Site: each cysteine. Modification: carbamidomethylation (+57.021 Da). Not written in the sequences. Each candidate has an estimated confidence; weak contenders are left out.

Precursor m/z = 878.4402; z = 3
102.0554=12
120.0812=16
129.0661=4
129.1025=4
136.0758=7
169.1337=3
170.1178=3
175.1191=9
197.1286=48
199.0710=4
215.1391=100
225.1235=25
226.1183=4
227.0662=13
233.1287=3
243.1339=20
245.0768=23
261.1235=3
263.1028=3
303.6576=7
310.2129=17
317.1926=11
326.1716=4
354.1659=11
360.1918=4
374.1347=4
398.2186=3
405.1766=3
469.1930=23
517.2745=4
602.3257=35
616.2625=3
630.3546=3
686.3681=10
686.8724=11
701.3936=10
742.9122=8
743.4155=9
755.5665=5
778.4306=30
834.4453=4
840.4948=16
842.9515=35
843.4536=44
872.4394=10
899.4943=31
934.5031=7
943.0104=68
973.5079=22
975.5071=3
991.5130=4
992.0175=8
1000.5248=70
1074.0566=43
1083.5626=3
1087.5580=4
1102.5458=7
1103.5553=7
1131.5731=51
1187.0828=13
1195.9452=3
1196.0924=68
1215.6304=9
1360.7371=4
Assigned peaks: 175.1191 (y1) | 317.1926 (y3) | 602.3257 (y6) | 701.3936 (y7) | 973.5079 (y10) | 1102.5458 (y11) | 1215.6304 (y12) | 686.3681 (y13++) | 742.9122 (y14++) | 778.4306 (y15++) | 842.9515 (y16++) | 899.4943 (y17++) | 943.0104 (y18++) | 1000.5248 (y19++) | 1074.0566 (y20++) | 1131.5731 (y21++) | 1196.0924 (y22++) | 243.1339 (b2) | 834.4453 (y16-NH3++) | 934.5031 (y18-NH3++) | 991.5130 (y19-H2O++) | 992.0175 (y19-NH3++) | 1187.0828 (y22-H2O++) | 225.1235 (b2-H2O) | 354.1659 (b3-H2O) | 469.1930 (b4-H2O) | 616.2625 (b5-H2O) | 102.0554 (a1) | 215.1391 (a2) | 872.4394 (prec-H2O+++) | 227.0662 (ED-H2O internal) | 245.0768 (ED internal) | 263.1028 (DF internal) | 120.0812 (imm F) | 686.8724 (y13++ iso1) | 743.4155 (y14++ iso1) | 843.4536 (y16++ iso1) | 1103.5553 (y11 iso1)
Best hit: EIEDFDSLEALRLEGNTVGVEAAR (99%)
Mods: none | Formula: C112H181N31O42 | Calculated mass: 2632.2980 Da | Precursor error: +0.3 ppm | Matched intensity: 84% | Source protein: Ran GTPase-activating protein 1 (RANGAP1, P46060) | Order not shown by the fragments: E1-I2, G15-T17, G19-E21

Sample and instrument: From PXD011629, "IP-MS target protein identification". Recorded for this sample: material: SDS-PAGE gel band of immunoprecipitate; treatment: immunoprecipitation with monoclonal antibody; extract: antibody pull-down, in-gel digest. Digestion was done with trypsin. Fragmentation = HCD.